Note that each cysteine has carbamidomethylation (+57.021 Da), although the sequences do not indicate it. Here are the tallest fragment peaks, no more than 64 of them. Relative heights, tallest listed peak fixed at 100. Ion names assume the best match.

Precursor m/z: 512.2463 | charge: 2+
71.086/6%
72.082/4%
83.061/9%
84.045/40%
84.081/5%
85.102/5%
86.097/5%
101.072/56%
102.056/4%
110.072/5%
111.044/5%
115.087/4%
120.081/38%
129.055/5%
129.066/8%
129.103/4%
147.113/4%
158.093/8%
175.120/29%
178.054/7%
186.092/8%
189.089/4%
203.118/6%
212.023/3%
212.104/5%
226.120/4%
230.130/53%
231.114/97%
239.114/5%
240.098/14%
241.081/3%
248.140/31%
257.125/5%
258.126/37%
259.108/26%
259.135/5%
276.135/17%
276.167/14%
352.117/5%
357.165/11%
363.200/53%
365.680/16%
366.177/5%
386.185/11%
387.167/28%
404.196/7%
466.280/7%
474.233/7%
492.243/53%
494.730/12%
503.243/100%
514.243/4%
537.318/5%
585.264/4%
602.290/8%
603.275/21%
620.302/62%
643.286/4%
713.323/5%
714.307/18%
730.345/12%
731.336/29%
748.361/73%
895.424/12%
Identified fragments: 175.120 [y1], 276.167 [y2], 363.200 [y3], 492.243 [y4], 620.302 [y5], 748.361 [y6], 895.424 [y7], 276.135 [b2], 404.196 [b3], 158.093 [y1-17], 474.233 [y4-18], 602.290 [y5-18], 603.275 [y5-17], 730.345 [y6-18], 731.336 [y6-17], 365.680 [y6-18^2+], 258.126 [b2-18], 259.108 [b2-17], 386.185 [b3-18], 387.167 [b3-17], 514.243 [b4-18], 643.286 [b5-18], 101.072 [a1], 248.140 [a2], 503.243 [prec-18^2+], 189.089 [internal ST], 257.125 [internal QQ], 84.045 [imm(E-18)], 102.056 [imm(E)], 120.081 [imm(F)]
Best hit: QFQQESTR
Confidence: confident
Next best: -
Monoisotopic mass: 1022.4781 Da
Error: -0.1 ppm
Protein: Oxidoreductase (FUG_LOCUS211536, A0A2H3HCG1)
Location: 91-98

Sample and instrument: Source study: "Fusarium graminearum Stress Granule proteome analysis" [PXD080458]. The specimen is from Fusarium graminearum. The study characterises heat shock-induced stress granule-like structures in the wheat pathogen Fusarium graminearum, using purification followed by RNA-seq and proteomics. Proteins in the stress granule-enriched fraction were compared with whole-cell lysate under heat shock to find putative stress granule components, such as the mRNA export factor FgYra1. Experimental condition: extract: stress granule-enriched fraction. For digestion, trypsin was used. Acquired on Q Exactive.